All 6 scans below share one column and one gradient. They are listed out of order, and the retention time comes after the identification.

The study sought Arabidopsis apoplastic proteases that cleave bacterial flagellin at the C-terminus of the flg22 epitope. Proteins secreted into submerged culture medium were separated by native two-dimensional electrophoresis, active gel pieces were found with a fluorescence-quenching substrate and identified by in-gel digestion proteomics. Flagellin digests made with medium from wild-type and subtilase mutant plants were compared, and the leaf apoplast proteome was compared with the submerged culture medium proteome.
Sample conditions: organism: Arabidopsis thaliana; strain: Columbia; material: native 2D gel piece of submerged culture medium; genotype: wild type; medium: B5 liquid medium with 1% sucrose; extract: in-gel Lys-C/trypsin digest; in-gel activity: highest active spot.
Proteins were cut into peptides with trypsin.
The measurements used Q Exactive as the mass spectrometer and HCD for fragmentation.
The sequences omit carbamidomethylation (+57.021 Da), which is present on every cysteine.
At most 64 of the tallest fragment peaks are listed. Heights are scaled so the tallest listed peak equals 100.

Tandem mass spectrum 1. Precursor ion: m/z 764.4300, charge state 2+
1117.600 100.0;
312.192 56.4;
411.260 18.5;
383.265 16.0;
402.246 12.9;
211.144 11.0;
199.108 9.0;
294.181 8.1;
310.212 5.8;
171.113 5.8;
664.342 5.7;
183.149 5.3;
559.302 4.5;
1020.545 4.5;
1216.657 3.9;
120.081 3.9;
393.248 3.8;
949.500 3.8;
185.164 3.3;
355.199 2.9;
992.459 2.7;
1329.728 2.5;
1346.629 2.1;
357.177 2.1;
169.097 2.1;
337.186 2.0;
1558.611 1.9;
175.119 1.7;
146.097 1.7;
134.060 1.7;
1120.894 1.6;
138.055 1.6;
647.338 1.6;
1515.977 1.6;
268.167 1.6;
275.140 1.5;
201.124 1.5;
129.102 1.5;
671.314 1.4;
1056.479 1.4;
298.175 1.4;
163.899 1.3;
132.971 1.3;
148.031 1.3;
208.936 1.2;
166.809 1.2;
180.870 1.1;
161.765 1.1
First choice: TPLVPASVVFDLGGR
Confidence: 0.99
Peaks accounted for: 175.119 -> y1 | 402.246 -> y4 | 664.342 -> y6 | 949.500 -> y9 | 1020.545 -> y10 | 1117.600 -> y11 | 559.302 -> y11++ | 1216.657 -> y12 | 199.108 -> b2 | 312.192 -> b3 | 411.260 -> b4 | 294.181 -> b3-H2O | 393.248 -> b4-H2O | 171.113 -> a2 | 383.265 -> a4 | 169.097 -> int(PA) | 183.149 -> int(PL-CO) | 211.144 -> int(PL) | 268.167 -> int(VPA) | 310.212 -> int(PLV) | 355.199 -> int(VPAS) | 120.081 -> immonium F
Retention time: 32.5 min

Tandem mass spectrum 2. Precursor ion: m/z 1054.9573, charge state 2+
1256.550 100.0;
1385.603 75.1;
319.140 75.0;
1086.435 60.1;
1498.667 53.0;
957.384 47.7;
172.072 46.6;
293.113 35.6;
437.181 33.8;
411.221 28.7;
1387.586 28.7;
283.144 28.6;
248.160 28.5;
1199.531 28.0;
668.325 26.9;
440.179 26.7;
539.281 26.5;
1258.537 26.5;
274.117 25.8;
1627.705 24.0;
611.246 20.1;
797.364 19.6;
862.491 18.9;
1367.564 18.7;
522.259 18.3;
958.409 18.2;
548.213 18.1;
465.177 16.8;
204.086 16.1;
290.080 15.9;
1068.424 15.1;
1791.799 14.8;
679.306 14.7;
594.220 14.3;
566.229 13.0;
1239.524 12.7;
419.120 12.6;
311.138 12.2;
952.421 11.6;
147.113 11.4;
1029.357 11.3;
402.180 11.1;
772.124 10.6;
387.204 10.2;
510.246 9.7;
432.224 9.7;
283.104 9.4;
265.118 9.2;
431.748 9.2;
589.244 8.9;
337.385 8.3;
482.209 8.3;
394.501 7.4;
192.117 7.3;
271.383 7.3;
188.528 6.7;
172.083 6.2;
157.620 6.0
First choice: GNFYEIEGLECEEQYTK
Confidence: 0.99
Peaks accounted for: 147.113 -> y1 | 248.160 -> y2 | 411.221 -> y3 | 539.281 -> y4 | 668.325 -> y5 | 797.364 -> y6 | 957.384 -> y7 | 1086.435 -> y8 | 1199.531 -> y9 | 1256.550 -> y10 | 1385.603 -> y11 | 1498.667 -> y12 | 1627.705 -> y13 | 172.072 -> b2 | 319.140 -> b3 | 482.209 -> b4 | 611.246 -> b5 | 522.259 -> y4-NH3 | 1068.424 -> y8-H2O | 1239.524 -> y10-NH3 | 1367.564 -> y11-H2O | 465.177 -> b4-NH3 | 594.220 -> b5-NH3 | 265.118 -> int(YT) | 283.144 -> int(FY-CO) | 290.080 -> int(EC) | 293.113 -> int(YE) | 311.138 -> int(FY) | 419.120 -> int(ECE) | 440.179 -> int(FYE)
Retention time: 26.7 min

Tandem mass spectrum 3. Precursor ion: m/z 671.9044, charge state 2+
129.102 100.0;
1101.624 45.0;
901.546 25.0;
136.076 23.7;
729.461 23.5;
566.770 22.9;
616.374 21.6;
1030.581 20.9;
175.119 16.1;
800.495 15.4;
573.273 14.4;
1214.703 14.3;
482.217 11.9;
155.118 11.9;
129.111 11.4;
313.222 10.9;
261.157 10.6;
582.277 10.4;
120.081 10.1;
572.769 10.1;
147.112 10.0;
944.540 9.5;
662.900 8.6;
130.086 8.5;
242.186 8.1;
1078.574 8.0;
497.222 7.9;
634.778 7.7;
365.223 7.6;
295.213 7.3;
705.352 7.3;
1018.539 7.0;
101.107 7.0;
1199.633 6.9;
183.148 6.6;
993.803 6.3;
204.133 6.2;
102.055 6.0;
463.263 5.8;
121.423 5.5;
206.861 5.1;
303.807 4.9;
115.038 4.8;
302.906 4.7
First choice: KLAETALAVSIAR
Confidence: 0.99
Peaks accounted for: 175.119 -> y1 | 616.374 -> y6 | 729.461 -> y7 | 800.495 -> y8 | 901.546 -> y9 | 1030.581 -> y10 | 1101.624 -> y11 | 1214.703 -> y12 | 242.186 -> b2 | 313.222 -> b3 | 295.213 -> b3-H2O | 101.107 -> a1 | 662.900 -> prec-H2O++ | 102.055 -> immonium E
Retention time: 19.6 min

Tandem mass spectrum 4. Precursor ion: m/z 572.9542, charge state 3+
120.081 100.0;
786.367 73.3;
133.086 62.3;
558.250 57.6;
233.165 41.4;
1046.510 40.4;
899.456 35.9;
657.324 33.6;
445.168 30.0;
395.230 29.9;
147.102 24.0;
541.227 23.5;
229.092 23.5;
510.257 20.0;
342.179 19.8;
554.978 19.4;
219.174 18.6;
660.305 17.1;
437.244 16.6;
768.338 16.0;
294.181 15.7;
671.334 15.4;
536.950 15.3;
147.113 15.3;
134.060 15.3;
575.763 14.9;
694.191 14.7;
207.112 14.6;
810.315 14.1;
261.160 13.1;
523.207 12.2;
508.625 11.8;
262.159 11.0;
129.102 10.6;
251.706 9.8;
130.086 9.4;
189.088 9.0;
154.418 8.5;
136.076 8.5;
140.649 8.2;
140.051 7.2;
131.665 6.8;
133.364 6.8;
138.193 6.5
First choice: SENNLIFIEFDTFK
Confidence: 0.99
Peaks accounted for: 147.113 -> y1 | 294.181 -> y2 | 395.230 -> y3 | 510.257 -> y4 | 657.324 -> y5 | 786.367 -> y6 | 899.456 -> y7 | 1046.510 -> y8 | 445.168 -> b4 | 558.250 -> b5 | 671.334 -> b6 | 129.102 -> y1-H2O | 130.086 -> y1-NH3 | 541.227 -> b5-NH3 | 189.088 -> a2 | 229.092 -> int(NN) | 233.165 -> int(IF-CO) | 261.160 -> int(IF) | 342.179 -> int(NNL) | 120.081 -> immonium F
Retention time: 35.4 min

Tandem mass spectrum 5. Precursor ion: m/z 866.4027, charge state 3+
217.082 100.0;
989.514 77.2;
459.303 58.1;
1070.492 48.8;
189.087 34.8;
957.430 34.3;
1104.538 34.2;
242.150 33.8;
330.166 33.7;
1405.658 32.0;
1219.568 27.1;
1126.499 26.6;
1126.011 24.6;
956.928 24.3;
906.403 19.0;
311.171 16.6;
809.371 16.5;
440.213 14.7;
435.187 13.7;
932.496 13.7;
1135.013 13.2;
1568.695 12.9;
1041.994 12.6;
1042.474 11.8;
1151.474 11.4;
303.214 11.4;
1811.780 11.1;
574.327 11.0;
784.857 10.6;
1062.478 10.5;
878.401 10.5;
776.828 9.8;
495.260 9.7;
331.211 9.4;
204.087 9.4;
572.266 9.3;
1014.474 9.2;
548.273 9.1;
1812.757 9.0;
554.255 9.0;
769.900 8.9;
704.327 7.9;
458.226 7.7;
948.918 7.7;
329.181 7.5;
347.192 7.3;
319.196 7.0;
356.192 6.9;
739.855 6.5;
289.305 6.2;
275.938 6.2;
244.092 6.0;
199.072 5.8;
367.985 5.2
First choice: SELQGGITGGEYWDDGPNFDGVRK
Confidence: 0.99
Peaks accounted for: 303.214 -> y2 | 459.303 -> y4 | 574.327 -> y5 | 932.496 -> y8 | 989.514 -> y9 | 495.260 -> y9++ | 1104.538 -> y10 | 1219.568 -> y11 | 1405.658 -> y12 | 1568.695 -> y13 | 784.857 -> y13++ | 1811.780 -> y16 | 906.403 -> y16++ | 956.928 -> y17++ | 1041.994 -> y19++ | 1070.492 -> y20++ | 217.082 -> b2 | 330.166 -> b3 | 458.226 -> b4 | 572.266 -> b6 | 1126.011 -> y21-NH3++ | 199.072 -> b2-H2O | 440.213 -> b4-H2O | 554.255 -> b6-H2O | 189.087 -> a2 | 242.150 -> int(LQ) | 244.092 -> int(GGE) | 329.181 -> int(GGIT) | 356.192 -> int(LQGG) | 957.430 -> y17++ isotope
Retention time: 25.8 min

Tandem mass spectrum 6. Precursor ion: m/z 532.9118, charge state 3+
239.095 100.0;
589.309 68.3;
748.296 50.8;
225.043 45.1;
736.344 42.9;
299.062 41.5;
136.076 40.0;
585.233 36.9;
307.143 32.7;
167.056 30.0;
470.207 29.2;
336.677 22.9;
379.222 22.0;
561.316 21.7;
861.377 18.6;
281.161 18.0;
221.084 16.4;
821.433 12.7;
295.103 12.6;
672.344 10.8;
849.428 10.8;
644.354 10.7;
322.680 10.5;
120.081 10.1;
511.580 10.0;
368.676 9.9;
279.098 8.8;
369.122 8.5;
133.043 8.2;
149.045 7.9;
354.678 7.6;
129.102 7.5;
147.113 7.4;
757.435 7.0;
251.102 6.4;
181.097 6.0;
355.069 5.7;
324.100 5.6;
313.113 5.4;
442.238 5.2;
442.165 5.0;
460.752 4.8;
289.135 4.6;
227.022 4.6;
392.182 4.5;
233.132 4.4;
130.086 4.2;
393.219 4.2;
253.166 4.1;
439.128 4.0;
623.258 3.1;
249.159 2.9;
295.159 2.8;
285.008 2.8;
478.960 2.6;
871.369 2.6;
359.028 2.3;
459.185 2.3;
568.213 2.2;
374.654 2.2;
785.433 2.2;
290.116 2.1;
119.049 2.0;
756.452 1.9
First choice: IRDGFM[Oxidation]IYDYCK
Confidence: 0.99
Peaks accounted for: 147.113 -> y1 | 307.143 -> y2 | 470.207 -> y3 | 585.233 -> y4 | 748.296 -> y5 | 374.654 -> y5++ | 861.377 -> y6 | 442.238 -> b4 | 589.309 -> b5 | 295.159 -> b5++ | 736.344 -> b6 | 368.676 -> b6++ | 849.428 -> b7 | 129.102 -> y1-H2O | 130.086 -> y1-NH3 | 289.135 -> y2-H2O | 290.116 -> y2-NH3 | 568.213 -> y4-NH3 | 253.166 -> b2-NH3 | 672.344 -> b6-CH4SO | 785.433 -> b7-CH4SO | 561.316 -> a5 | 821.433 -> a7 | 511.580 -> prec-CH4SO+++ | 251.102 -> int(YD-CO) | 279.098 -> int(YD) | 324.100 -> int(YC) | 392.182 -> int(IYD) | 439.128 -> int(DYC) | 120.081 -> immonium F | 133.043 -> immonium C(cam) | 136.076 -> immonium Y
Retention time: 21.0 min